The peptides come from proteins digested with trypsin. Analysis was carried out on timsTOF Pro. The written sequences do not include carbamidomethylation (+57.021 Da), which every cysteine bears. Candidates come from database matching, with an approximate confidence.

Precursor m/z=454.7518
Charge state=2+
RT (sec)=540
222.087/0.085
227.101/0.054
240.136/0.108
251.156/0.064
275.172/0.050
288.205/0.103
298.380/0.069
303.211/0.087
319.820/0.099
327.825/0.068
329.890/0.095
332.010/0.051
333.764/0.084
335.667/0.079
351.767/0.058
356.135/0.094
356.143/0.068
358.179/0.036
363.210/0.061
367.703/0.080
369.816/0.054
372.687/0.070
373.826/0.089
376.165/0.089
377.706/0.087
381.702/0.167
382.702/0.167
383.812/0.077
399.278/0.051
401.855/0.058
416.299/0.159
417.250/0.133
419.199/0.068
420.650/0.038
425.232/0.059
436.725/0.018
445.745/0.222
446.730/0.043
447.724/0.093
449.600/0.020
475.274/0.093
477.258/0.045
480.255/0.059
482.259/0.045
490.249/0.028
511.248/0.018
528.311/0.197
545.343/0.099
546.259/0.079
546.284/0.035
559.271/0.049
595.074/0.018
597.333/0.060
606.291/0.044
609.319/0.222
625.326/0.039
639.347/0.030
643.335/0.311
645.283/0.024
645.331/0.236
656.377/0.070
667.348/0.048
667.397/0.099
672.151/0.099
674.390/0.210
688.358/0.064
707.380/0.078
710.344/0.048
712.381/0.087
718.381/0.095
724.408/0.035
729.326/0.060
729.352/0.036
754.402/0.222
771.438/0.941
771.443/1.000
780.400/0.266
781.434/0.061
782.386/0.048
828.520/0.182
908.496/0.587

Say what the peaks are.
m/z 303.211: y2
m/z 416.299: y3
m/z 545.343: y4
m/z 674.390: y5
m/z 771.438: y6
m/z 606.291: b5
m/z 381.702: b6^2
m/z 399.278: y3-NH3
m/z 528.311: y4-NH3
m/z 656.377: y5-H2O
m/z 754.402: y6-NH3
m/z 377.706: y6-NH3^2
m/z 372.687: b6-H2O^2
m/z 445.745: precursor-H2O^2
m/z 908.496: precursor

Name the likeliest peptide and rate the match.
HPEELRK (0.99)

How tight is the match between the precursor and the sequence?
Expected m/z 454.7511; deviation +1.6 ppm.

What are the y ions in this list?
y2, y3, y4, y5 and y6.

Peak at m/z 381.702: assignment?
What appears at m/z 381.702 is b6^2, namely the first 6 residues (HPEELR), charge 2+.